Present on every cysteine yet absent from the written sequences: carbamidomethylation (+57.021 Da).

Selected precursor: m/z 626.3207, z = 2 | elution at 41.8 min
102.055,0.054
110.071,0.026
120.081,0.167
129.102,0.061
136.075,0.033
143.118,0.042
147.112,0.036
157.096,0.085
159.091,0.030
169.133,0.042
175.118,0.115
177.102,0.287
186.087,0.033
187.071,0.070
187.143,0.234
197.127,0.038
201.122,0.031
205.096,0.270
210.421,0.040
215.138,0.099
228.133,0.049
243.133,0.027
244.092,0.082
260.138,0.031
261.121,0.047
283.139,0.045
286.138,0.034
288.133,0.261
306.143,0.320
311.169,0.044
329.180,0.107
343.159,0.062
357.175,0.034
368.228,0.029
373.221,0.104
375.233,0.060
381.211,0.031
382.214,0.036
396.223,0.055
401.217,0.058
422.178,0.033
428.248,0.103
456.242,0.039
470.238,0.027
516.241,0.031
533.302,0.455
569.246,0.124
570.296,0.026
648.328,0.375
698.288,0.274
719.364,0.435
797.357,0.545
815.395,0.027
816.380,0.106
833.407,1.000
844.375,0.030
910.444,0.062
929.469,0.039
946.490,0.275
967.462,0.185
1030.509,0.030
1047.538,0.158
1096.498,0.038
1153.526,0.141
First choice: GFTLNADGTSLR
Estimated probability: 99%
Next best: none
PTMs: none
Chemical formula: C53H86N16O19
Calculated mass: 1250.6255 Da
Share of listed intensity explained: 67%
Measured neutral mass: 1250.627 Da
Cleavage: one end was not made by the enzyme
Order taken from the database: G1-F2, G8-T9, S10-L11
Assigned peaks: 120.08 = immonium F; 175.12 = y1; 177.10 = a2; 186.09 = int(NA); 187.07 = int(AD); 187.14 = int(TL-CO); 197.13 = int(TL-H2O); 201.12 = int(SL); 205.10 = b2; 215.14 = int(TL); 228.13 = int(LN); 244.09 = int(ADG); 288.13 = b3-H2O; 306.14 = b3; 311.17 = int(TLN-H2O); 329.18 = int(TLN); 375.23 = y3; 401.22 = b4-H2O; 516.24 = b5-NH3; 533.30 = y5; 648.33 = y6; 719.36 = y7; 815.40 = y8-H2O; 816.38 = y8-NH3; 833.41 = y8; 929.47 = y9-NH3; 946.49 = y9; 1030.51 = y10-NH3; 1047.54 = y10

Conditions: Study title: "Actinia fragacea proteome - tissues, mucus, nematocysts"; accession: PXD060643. This sample is of Actinia fragacea origin. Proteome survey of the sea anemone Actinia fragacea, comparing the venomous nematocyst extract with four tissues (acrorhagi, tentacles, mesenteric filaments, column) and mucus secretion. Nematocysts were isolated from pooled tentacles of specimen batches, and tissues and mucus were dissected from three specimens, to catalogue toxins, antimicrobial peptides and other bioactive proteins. Recorded for this sample: extract: SDT buffer protein extract, trypsin digest. The digesting enzyme was trypsin. MS instrument: Q Exactive HF.